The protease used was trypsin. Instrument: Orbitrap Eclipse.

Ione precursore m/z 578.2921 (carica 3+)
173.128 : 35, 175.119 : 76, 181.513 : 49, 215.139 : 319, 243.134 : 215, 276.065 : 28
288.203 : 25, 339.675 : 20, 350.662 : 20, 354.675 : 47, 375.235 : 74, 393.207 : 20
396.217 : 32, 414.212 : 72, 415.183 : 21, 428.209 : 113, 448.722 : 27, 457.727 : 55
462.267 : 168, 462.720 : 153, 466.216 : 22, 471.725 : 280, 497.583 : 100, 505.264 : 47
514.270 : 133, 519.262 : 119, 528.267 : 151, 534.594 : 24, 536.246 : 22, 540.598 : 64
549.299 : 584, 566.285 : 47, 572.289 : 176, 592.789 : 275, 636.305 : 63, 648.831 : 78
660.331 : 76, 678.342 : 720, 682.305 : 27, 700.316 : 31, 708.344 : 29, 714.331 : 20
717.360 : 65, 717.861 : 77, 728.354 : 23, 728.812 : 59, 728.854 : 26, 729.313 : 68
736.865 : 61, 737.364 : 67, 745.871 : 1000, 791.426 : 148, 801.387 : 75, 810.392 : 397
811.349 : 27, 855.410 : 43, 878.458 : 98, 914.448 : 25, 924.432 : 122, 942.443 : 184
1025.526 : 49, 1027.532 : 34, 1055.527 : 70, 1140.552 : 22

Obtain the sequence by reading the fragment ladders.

The precursor appears at m/z 578.2921 with charge 3+; its neutral mass is 1731.854 Da.

y ladder, read from the C-terminal end, beginning with water plus a proton (19.018):
y1 175.119: +156.101 = R
y2 288.203: +113.084 = L/I
y3 375.235: +87.032 = S
y4 462.267: +87.032 = S
y5 549.299: +87.032 = S
y6 678.342: +129.043 = E
y7 791.426: +113.084 = L/I
y8 878.458: +87.032 = S
y9 1025.526: +147.068 = F
y10 1140.552: +115.026 = D
Mass difference, last y ion to MH+: 592.31 = an unread stretch

b series, read from the N-terminus, beginning at a proton (1.007):
b2 243.134: +242.127 = a gap consistent with E + L/I, or K + N
b ion 708.344: +465.210 = an unread stretch
b ion 855.410: +147.066 = F
b ion 942.443: +87.033 = S
b ion 1055.527: +113.084 = L/I

Given the precursor mass, the b ion at 243.134 and the y ion at 1140.552 break bonds that are 350.18 apart: an unread stretch

Reading, N- to C-terminus: [242.127 Da][350.18 Da]DFSLESSSLR (unresolved stretches are given as masses). L is written for L/I.

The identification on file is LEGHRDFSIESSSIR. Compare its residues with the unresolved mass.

- LE: calculated 242.127, observed 242.127
- GHR: calculated 350.181, observed 350.18
Its calculated mass is 1731.854 Da, and the precursor gives 1731.854.

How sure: 0.99
Peak labels:
| m/z | ion |
|---|---|
| 175.119 | y1 |
| 288.203 | y2 |
| 375.235 | y3 |
| 462.267 | y4 |
| 549.299 | y5 |
| 678.342 | y6 |
| 339.675 | y6++ |
| 791.426 | y7 |
| 396.217 | y7++ |
| 878.458 | y8 |
| 1025.526 | y9 |
| 1140.552 | y10 |
| 648.831 | y11++ |
| 717.360 | y12++ |
| 745.871 | y13++ |
| 497.583 | y13+++ |
| 810.392 | y14++ |
| 540.598 | y14+++ |
| 243.134 | b2 |
| 708.344 | b6 |
| 354.675 | b6++ |
| 855.410 | b7 |
| 428.209 | b7++ |
| 942.443 | b8 |
| 471.725 | b8++ |
| 1055.527 | b9 |
| 528.267 | b9++ |
| 592.789 | b10++ |
| 636.305 | b11++ |
| 660.331 | y6-H2O |
| 736.865 | y13-H2O++ |
| 737.364 | y13-NH3++ |
| 801.387 | y14-H2O++ |
| 924.432 | b8-H2O |
| 462.720 | b8-H2O++ |
| 519.262 | b9-H2O++ |
| 714.331 | b13-H2O++ |
| 215.139 | a2 |
| 914.448 | a8 |
| 1027.532 | a9 |
| 572.289 | p-H2O+++ |
| 466.216 | int(GHRD) |
| 717.861 | y12++ isotope |